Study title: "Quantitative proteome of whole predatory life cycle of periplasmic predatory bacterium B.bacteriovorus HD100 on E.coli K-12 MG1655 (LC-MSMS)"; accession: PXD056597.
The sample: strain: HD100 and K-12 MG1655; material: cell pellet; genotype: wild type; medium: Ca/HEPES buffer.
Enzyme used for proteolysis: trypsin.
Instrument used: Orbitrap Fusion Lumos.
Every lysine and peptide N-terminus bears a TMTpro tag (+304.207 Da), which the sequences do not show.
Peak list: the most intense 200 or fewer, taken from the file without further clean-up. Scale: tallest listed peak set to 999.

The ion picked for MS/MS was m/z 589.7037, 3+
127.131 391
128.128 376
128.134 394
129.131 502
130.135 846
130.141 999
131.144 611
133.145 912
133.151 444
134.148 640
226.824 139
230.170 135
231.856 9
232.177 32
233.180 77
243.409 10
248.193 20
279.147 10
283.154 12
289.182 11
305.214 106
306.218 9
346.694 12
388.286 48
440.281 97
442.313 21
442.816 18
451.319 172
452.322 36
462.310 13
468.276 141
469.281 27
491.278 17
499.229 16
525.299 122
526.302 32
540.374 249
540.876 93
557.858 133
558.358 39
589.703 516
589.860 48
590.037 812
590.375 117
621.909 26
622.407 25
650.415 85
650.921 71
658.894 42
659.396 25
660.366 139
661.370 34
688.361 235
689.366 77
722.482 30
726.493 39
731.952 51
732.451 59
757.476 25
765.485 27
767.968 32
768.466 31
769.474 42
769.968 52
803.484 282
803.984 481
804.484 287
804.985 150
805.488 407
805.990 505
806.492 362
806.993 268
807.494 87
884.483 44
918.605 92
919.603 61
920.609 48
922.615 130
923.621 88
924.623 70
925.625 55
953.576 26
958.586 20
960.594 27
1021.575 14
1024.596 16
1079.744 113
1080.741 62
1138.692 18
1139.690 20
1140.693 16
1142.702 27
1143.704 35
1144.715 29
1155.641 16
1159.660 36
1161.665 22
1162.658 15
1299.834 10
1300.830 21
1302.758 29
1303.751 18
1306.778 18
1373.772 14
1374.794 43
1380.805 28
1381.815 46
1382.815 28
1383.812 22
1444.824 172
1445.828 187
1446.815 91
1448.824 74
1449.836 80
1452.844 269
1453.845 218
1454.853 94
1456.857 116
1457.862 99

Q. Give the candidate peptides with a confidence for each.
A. YGYPVKK
ID confidence: secure, 98%

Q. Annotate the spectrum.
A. y1 451.319 | y2^2 442.313 | y4 1079.744 | y4^2 540.374 | y5^2 621.909 | y6 1299.834 | y6^2 650.415 | b1 468.276 | b2 525.299 | b3 688.361 | b5 884.483 | b6^2 658.894 | a1 440.281 | a3 660.366 | parent^3 589.703 | whole tag 305.214 | reporter 127.131 | reporter 128.128 | reporter 128.134 | reporter 129.131 | reporter 130.135 | reporter 130.141 | reporter 131.144 | reporter 133.145 | reporter 133.151 | reporter 134.148 | whole tag+i 306.218 | y2^2+i 442.816 | y1+i 452.322 | b1+i 469.281 | b2+i 526.302 | y4^2+i 540.876 | parent^3+i 590.037 | parent^3+2i 590.375 | y5^2+i 622.407 | y6^2+i 650.921 | b6^2+i 659.396 | a3+i 661.370 | b3+i 689.366 | y4+i 1080.741